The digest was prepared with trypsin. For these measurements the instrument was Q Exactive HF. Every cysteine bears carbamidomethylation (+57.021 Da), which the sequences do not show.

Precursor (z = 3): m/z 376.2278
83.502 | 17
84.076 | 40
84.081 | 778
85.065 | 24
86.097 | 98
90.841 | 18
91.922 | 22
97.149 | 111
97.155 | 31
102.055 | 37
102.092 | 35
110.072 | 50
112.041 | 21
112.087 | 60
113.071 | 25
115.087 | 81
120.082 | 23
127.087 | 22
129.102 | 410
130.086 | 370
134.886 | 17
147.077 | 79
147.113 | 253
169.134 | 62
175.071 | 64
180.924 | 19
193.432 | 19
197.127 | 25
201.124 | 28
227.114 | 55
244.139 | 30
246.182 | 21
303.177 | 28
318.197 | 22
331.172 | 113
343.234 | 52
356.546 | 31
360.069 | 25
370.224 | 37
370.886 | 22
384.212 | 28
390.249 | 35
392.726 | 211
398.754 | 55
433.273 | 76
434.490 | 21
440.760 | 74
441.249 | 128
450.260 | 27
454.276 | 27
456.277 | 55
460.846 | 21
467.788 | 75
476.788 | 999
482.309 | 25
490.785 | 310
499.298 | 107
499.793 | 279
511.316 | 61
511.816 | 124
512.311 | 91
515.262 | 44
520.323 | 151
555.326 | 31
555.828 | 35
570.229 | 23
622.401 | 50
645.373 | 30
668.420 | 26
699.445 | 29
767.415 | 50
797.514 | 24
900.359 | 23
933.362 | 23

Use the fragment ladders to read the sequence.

Neutral mass 1125.662 Da (precursor m/z 376.2278, 3+).

In the y series, reading runs from the C-terminus and begins at water plus a proton (19.018):
y1 147.113: +128.095 = K
y2 246.182: +99.069 = V
y3 343.234: +97.052 = P
y? 699.445: +356.211 = residues not identified by this step
Final y -> MH+: 427.22 = residues not identified by this step

The b ions, taken from the N-terminus, build up from a proton (1.007):
b2 175.071: +174.064 = a gap consistent with S + S
b3 331.172: +156.101 = R
b5 515.262: +184.090 = a gap that could be P + S

The complement of y 699.445 lies 97.06 from b 331.172: P
The complement of y 699.445 lies 87.03 from b 515.262: S
The complement of y 343.234 lies 269.18 from b 515.262: a gap that could be L/I + R

From these steps alone: <gap 174.064>RPS<gap 269.18>PVK.

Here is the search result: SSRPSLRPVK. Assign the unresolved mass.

SS weighs 174.064, for the gap of 174.064.
LR weighs 269.185, for the gap of 269.18.
Total: 1125.662 Da calculated, 1125.662 Da from the precursor.

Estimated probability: 0.99
Identified fragments: 84.081 (immonium K-NH3); 86.097 (immonium L/I); 112.087 (immonium R-NH3); 129.102 (y1-H2O+); 130.086 (y1-NH3+); 147.077 (a2+); 147.113 (y1+); 175.071 (b2+); 246.182 (y2+); 303.177 (a3+); 331.172 (b3+); 343.234 (y3+); 370.224 (prec-H2O+++); 384.212 (b7-NH3++); 390.249 (y7-NH3++); 392.726 (b7++); 398.754 (y7++); 441.249 (b8++); 454.276 (RPSL internal); 482.309 (y4-NH3+); 490.785 (b9++); 511.316 (y9-H2O++); 511.816 (y9-NH3++); 515.262 (b5+); 520.323 (y9++); 699.445 (y6+); 767.415 (b7-NH3+)